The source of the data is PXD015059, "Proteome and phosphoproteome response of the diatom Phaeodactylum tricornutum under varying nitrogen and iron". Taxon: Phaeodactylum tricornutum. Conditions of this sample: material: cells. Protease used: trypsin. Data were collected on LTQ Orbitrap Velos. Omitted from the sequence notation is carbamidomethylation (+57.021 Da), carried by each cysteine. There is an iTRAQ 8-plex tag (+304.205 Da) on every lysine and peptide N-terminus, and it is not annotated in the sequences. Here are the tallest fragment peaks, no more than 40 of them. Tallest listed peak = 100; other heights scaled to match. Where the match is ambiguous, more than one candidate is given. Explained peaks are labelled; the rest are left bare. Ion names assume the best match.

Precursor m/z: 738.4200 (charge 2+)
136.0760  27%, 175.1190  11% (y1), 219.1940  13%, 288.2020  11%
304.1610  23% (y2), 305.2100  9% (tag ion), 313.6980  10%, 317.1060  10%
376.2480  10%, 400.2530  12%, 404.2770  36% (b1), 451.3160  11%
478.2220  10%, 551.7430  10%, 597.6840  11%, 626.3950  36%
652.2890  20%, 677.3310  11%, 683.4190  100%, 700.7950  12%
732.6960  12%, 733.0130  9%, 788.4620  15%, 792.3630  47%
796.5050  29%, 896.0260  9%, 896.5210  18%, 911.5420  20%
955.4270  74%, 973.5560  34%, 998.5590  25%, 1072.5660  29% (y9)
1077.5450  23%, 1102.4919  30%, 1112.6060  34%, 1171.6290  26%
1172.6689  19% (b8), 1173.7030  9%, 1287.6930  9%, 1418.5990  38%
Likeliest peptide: VLQEVIGEER
P(correct): 90%
Could also be: -
Modifications: only the fixed ones | Molecular formula: C57[13C]7H110N17[15N]O21 | Calculated mass: 1474.8298 Da | Error: -3.0 ppm | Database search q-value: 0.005 | From protein: Uncharacterized protein (PTTT1_LOCUS23748, A0A8J9S9J5) | Taxon: Phaeodactylum tricornutum | Observed mass: 1474.825 Da | Stretches of unproven order: L2-E8